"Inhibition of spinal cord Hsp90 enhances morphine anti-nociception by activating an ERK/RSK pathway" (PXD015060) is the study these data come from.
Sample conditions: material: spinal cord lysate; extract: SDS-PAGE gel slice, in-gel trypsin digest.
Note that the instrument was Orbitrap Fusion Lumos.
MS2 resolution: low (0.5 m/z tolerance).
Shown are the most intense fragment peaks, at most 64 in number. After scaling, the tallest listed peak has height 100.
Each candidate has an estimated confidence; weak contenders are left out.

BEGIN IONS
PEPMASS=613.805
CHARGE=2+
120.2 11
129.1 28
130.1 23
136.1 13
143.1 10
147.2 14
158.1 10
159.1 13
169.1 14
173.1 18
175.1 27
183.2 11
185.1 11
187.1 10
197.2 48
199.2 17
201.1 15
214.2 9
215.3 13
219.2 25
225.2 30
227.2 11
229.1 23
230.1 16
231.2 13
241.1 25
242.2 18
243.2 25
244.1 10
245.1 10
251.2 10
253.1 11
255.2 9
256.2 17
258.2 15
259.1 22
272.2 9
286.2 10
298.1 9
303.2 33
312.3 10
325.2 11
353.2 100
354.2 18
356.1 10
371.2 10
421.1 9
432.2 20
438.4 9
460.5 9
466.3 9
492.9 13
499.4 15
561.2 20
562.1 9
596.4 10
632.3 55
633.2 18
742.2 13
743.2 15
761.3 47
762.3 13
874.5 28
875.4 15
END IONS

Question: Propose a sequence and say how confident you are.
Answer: [-17.0265]-QLQLEAEEQR (prob. 99%)

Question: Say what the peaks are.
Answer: 158.1: y1-NH3, 175.1: y1, 197.2: a2, 225.2: b2, 286.2: y2-NH3, 303.2: y2, 325.2: a3, 353.2: b3, 354.2: b3 isotope, 432.2: y3, 466.3: b4, 561.2: y4, 562.1: y4 isotope, 632.3: y5, 633.2: y5 isotope, 761.3: y6, 762.3: y6 isotope, 874.5: y7, 875.4: y7 isotope